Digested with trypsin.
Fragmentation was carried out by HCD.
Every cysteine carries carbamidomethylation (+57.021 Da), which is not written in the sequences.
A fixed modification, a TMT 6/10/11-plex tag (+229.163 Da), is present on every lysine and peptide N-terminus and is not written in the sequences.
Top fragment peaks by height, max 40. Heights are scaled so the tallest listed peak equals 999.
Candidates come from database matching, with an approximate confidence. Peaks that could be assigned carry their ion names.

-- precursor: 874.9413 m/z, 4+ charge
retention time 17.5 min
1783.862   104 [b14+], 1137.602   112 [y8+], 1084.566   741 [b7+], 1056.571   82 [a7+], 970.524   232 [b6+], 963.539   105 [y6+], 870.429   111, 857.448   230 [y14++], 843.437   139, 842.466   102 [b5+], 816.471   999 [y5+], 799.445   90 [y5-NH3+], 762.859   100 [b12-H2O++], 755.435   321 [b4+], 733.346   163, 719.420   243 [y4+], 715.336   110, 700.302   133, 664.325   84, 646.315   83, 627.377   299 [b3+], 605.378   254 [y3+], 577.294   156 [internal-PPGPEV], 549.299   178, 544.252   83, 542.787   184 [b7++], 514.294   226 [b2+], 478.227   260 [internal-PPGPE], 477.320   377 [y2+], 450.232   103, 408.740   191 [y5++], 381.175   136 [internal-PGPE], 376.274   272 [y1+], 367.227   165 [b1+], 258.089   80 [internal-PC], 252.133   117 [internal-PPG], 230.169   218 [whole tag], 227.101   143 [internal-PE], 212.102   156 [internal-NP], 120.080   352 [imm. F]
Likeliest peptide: HFIQSQNPCGSGLQPPGPEVSSFPNQTK
Confidence: confident, 99%
Other candidates: none found
Precursor mass error: -7.1 ppm | Explained intensity: 86% | Neutral mass: 3495.736 Da | Stretches of unproven order: P8-Q14, P15-V20